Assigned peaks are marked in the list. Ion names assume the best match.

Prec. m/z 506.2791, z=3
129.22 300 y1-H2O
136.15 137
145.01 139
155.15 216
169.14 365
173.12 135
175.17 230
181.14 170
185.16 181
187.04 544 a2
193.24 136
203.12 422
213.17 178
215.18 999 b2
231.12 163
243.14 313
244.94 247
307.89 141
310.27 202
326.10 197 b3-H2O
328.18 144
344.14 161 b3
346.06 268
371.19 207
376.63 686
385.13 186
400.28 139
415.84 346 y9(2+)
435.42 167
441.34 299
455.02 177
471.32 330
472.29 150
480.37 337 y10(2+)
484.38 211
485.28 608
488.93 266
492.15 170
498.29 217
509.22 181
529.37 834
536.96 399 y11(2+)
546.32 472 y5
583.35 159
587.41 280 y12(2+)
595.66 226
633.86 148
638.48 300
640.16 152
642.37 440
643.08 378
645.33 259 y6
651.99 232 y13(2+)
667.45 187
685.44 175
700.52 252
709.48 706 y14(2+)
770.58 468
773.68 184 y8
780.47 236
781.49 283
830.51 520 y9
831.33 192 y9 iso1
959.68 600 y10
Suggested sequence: VDETLEGGAVGLTKK (confident)
Calculated monoisotopic mass: 1515.8144 Da | Precursor error: +0.7 ppm | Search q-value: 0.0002 | Protein match: Small ribosomal subunit protein uS2 (rpsB, A9W4G3) | Residues: 118-132

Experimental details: Species sampled: Methylorubrum extorquens PA1. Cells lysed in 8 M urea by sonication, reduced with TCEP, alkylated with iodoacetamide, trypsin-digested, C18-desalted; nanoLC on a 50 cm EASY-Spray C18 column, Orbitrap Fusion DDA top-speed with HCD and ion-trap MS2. Experimental condition: strain: PA1; material: bacterial cells. The digestion used trypsin. Acquisition details: instrument Orbitrap Fusion, fragmentation HCD. The fragment scans are low resolution (about ±0.5 m/z).